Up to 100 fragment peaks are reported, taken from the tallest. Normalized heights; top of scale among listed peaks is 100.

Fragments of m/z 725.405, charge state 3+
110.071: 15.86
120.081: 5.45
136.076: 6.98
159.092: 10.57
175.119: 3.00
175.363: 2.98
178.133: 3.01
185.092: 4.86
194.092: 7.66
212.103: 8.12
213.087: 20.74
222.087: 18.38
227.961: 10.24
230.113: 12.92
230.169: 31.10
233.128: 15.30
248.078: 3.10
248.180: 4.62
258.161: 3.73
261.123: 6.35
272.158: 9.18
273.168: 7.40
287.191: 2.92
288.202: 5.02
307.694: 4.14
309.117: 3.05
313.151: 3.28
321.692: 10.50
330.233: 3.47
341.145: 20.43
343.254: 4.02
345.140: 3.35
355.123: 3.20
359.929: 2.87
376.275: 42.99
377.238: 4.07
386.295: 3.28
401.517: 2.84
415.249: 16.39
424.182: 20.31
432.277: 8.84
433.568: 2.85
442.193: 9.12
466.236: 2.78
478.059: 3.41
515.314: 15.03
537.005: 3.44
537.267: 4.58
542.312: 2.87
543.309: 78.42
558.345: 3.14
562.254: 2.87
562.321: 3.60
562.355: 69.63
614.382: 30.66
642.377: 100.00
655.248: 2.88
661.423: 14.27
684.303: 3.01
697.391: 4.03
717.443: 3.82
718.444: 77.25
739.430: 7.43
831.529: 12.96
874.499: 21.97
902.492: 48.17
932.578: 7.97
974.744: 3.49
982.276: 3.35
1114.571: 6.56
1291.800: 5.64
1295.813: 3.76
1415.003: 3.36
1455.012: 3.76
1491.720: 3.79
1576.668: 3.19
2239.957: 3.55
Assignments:
136.076: immonium Y
159.092: immonium W
185.092: int(PD-CO)
212.103: int(QT-H2O)
213.087: int(PD)
230.113: int(QT)
230.169: tag ion
233.128: int(PY-CO)
261.123: int(PY)
272.158: int(TIG)
273.168: y(2)-NH3++
287.191: b(1)+
341.145: int(PDQ)
345.140: int(DQT)
376.275: y(1)+
415.249: b(2)+
442.193: int(PDQT)
515.314: a(3)+
543.309: b(3)+
562.355: y(2)+
614.382: a(4)+
642.377: b(4)+
661.423: y(3)+
718.444: y(4)+
739.430: b(5)+
831.529: y(5)+
874.499: a(6)+
902.492: b(6)+
932.578: y(6)+
1114.571: b(8)+
Likeliest peptide: (tmt)-GQQVPYPDQTIGVWK(tmt) (secure)
Mods: a TMT 6/10/11-plex tag on the N-terminus and a TMT 6/10/11-plex tag on K15
Share of listed intensity explained: 75%
Cleavages seen: 13 of 14
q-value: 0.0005
Species: Drosophila melanogaster
Precursor neutral mass: 2173.193 Da
Cleavage: one end was not made by the enzyme
Order taken from the database: P7-D8

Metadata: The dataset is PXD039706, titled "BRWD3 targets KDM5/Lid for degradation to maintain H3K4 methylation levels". Sample source (organism): Drosophila melanogaster. The sample: material: embryos; time: 18-24 h after egg laying; extract: anti-HA immunoprecipitation; mixed conditions: BRWD3-HA IP and Oregon-R control IP, 3 replicates each. Proteolysis: trypsin. Fragmentation was carried out by HCD, with Orbitrap Fusion as the instrument.